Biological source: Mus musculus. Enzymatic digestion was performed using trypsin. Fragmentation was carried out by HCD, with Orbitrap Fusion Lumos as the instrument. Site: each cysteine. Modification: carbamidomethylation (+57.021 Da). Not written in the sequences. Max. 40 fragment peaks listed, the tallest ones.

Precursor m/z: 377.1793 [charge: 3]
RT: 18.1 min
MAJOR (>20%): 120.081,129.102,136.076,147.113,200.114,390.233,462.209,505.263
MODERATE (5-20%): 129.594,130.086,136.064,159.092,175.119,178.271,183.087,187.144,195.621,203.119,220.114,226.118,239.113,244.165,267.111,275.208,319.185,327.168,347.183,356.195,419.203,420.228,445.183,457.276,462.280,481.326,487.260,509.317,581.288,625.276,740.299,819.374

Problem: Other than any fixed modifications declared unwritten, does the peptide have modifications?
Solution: Yep: carbamylation on the N-terminus.

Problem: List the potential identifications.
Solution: [Carbamyl]-RFDYDDKK
Reliability: highly likely, 85%
Close rivals: another sequence or form [less likely, 15%]

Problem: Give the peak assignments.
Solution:
136.076  imm Y
462.209  b3
129.102  y1-H2O
147.113  y1
505.263  y4
200.114  b1
120.081  imm F
390.233  y3
130.086  y1-NH3
275.208  y2
445.183  b3-NH3
347.183  b2
195.621  y3++
129.594  y2-NH3++
319.185  a2
625.276  b4
740.299  b5